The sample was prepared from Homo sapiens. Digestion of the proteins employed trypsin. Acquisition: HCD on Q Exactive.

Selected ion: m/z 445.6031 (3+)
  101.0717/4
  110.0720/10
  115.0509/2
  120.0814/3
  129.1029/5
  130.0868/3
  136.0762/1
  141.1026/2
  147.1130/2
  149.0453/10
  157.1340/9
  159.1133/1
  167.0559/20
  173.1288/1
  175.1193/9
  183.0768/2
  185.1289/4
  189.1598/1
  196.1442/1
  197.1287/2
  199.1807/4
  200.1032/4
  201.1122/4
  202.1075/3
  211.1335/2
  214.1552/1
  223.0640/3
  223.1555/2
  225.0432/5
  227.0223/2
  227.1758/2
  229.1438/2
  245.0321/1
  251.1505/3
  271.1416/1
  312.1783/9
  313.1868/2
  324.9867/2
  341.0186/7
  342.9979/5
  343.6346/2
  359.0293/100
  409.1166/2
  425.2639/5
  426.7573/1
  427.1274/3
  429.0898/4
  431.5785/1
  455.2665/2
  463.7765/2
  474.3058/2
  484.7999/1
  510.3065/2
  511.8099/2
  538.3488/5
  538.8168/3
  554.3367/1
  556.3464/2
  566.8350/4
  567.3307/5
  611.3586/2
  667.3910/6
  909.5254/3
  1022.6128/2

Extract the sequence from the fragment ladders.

The neutral mass calculated from the precursor m/z 445.6031 and charge 3+ is 1333.787 Da.

y ladder (C-terminus first), start = water + proton (19.018):
y1 175.1193: +156.1015 = R
y2 312.1783: +137.0590 = H
y3 425.2639: +113.0856 = L/I
y4 538.3488: +113.0849 = L/I
y5 667.3910: +129.0422 = E
y ion 909.5254: +242.1344 = a gap consistent with E + L/I, or K + N
y ion 1022.6128: +113.0874 = L/I
Going from the last y ion to the whole peptide (MH+): 312.18 = a stretch that the mass alone does not identify

b ions: N-terminus first, starting mass one proton (1.007):
b2 185.1289: +184.1216 = a gap consistent with A + L/I
b3 313.1868: +128.0579 = Q

Reading, N- to C-terminus: <gap 184.1216>QL<gap 242.1344>ELLHR (unresolved stretches are given as masses). L stands for leucine or isoleucine, which have the same mass.

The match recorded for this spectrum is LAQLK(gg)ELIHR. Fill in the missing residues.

LA accounts for the 184.1216 gap (calc. 184.121).
K(gg) accounts for the 242.1344 gap (calc. 242.138).
Whole peptide: calculated 1333.783 Da, measured 1333.787.

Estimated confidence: 99%
Assignments: 110.07: immonium H, 175.12: y1, 312.18: y2, 157.13: a2, 667.39: y5, 425.26: y3, 567.33: y8-NH3 2+, 538.35: y4, 185.13: b2, 566.84: y8-H2O 2+, 101.07: immonium Q, 909.53: y6, 511.81: y7 2+, 313.19: b3, 455.27: y6 2+, 1022.61: y7, 611.36: y9 2+